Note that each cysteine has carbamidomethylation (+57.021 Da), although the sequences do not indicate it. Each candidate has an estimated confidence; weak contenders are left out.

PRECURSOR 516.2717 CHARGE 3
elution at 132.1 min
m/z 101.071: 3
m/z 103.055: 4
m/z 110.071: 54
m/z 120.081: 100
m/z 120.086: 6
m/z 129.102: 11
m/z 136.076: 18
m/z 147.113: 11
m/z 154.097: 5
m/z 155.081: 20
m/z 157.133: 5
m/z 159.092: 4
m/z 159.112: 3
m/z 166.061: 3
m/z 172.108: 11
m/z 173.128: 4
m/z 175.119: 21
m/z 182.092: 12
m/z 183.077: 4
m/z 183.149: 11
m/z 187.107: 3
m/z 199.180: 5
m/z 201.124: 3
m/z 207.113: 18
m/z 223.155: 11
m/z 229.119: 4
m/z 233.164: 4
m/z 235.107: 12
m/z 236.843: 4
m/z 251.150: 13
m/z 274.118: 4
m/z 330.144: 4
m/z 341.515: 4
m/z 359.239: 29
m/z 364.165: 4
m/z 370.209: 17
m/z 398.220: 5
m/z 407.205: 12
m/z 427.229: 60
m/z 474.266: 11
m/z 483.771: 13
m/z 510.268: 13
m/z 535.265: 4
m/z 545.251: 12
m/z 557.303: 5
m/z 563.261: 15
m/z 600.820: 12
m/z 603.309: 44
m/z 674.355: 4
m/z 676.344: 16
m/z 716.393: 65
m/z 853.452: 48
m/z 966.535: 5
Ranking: no reliable match
Measured neutral mass: 1545.793 Da

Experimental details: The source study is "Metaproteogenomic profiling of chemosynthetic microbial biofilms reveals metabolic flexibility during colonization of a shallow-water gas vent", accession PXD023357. Experimental condition: organism: microbial mat metagenome (Epsilon- and Gammaproteobacteria); material: filamentous microbial biofilm; setting: shallow-water marine gas vent, about 3 m depth; extract: total protein, Laemmli buffer and urea, in-gel trypsin digest; method: label-free nanoLC-MS/MS, C18, Q Exactive HF, data-dependent acquisition. Digestion protease: trypsin.